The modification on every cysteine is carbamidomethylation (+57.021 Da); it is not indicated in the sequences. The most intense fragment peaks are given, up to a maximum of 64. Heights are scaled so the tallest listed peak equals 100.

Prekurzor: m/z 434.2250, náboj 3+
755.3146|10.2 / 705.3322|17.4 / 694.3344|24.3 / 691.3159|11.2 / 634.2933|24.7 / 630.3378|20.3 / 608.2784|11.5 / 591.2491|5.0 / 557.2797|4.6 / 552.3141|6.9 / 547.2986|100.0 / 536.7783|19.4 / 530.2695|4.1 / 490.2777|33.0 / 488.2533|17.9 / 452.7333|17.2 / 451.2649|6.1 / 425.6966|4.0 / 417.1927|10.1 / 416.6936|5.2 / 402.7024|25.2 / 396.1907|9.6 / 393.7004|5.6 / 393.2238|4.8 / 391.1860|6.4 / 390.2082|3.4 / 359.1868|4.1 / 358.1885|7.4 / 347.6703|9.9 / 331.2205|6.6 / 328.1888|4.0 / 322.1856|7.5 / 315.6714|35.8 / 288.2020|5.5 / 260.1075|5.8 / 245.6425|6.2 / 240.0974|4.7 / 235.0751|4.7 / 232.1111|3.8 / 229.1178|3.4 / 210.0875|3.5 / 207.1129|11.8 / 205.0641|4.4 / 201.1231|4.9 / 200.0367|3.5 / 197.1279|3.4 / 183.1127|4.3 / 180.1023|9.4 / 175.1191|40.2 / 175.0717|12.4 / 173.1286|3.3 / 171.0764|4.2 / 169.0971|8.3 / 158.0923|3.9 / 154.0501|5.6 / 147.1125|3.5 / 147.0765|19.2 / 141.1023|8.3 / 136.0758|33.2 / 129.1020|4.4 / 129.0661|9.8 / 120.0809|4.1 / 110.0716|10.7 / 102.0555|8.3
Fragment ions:
158.0923,y1-NH3
175.1191,y1
201.1231,a2
229.1178,b2
331.2205,y2
358.1885,y11³⁺
396.1907,y8²⁺
452.7333,y9²⁺
488.2533,y10²⁺
536.7783,y11²⁺
Peptide call: LDPALGGGSSDRR (confidence 99%)
Mods: none
Mass error: +0.0 ppm
Matched intensity: 18%
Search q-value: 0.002

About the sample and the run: The digestion used trypsin. The fragmentation method was HCD.